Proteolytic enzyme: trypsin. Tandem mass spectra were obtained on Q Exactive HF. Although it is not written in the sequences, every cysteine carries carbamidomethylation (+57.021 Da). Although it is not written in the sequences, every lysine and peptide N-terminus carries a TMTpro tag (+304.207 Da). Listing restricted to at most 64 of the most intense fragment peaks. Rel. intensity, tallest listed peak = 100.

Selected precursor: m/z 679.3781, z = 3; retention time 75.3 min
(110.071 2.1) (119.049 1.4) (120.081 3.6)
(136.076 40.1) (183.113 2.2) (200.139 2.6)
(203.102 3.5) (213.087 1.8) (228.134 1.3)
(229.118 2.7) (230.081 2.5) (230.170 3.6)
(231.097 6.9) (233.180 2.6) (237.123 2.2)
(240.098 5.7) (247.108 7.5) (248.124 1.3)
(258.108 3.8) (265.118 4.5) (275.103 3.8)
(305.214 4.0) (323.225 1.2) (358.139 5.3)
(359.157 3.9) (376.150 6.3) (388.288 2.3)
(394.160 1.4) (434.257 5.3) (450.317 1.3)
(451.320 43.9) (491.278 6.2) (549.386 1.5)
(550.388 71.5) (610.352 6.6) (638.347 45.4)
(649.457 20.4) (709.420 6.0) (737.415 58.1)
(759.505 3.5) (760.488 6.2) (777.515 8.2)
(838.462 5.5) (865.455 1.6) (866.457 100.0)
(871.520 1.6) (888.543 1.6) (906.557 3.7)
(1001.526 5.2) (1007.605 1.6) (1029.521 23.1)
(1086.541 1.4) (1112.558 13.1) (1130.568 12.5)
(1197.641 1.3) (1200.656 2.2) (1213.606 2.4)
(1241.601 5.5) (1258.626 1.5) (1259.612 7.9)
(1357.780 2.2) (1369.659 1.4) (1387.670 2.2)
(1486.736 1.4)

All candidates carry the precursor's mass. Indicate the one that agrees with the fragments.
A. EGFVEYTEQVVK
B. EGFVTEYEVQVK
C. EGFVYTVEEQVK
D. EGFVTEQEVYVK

Best fit: A

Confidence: 99%
What each peak is: 120.081 [Imm-F], 136.076 [Imm-Y], 200.139 [internal QV-CO], 203.102 [internal TE-CO], 213.087 [internal TE-H2O], 228.134 [internal QV], 229.118 [internal VE], 231.097 [internal TE], 237.123 [internal YT-CO], 240.098 [internal EQ-H2O], 247.108 [internal YT-H2O], 258.108 [internal EQ], 265.118 [internal YT], 305.214 [whole tag], 359.157 [internal TEQ], 376.150 [internal EYT-H2O], 394.160 [internal EYT], 434.257 [b1], 451.320 [y1], 491.278 [b2], 550.388 [y2], 610.352 [a3], 638.347 [b3], 649.457 [y3], 709.420 [a4], 737.415 [b4], 759.505 [y4-H2O], 760.488 [y4-NH3], 777.515 [y4], 838.462 [a5], 866.457 [b5], 888.543 [y5-H2O], 906.557 [y5], 1001.526 [a6], 1007.605 [y6], 1029.521 [b6], 1112.558 [b7-H2O], 1130.568 [b7], 1241.601 [b8-H2O], 1259.612 [b8], 1369.659 [b9-H2O], 1387.670 [b9], 1486.736 [b10]